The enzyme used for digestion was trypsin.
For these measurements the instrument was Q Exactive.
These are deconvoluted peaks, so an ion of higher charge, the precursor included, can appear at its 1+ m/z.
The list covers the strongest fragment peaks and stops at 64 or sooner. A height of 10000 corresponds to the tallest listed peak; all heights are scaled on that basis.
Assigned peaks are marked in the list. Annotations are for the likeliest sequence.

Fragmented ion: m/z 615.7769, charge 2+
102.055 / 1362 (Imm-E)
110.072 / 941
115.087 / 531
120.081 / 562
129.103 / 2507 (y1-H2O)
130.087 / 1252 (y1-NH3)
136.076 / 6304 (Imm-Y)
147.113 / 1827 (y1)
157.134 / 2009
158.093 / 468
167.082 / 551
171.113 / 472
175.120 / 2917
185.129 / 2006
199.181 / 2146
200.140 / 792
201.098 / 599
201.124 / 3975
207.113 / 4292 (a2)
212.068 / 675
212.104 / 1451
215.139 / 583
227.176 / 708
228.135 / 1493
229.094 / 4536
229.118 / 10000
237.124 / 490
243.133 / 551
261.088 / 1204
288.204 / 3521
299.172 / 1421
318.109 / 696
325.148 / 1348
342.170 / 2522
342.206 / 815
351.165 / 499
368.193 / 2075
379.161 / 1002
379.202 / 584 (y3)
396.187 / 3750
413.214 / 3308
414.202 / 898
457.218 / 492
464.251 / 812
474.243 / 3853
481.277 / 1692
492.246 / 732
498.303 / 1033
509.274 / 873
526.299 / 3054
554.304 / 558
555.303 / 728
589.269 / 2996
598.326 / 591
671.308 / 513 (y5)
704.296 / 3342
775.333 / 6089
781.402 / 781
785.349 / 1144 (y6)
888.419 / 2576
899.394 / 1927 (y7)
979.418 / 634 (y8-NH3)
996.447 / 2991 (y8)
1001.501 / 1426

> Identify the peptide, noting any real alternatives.
AYPNNYETMK - secure, 99%

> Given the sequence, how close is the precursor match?
By calculation the m/z is 615.7766, which means an error of +0.5 ppm.

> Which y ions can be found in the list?
y1, y3, y5, y6, y7 and y8.

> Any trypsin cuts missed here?
It has none.

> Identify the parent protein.
RNA polymerase-associated protein CTR9 homolog (CTR9, Q6PD62), residues 370 to 379.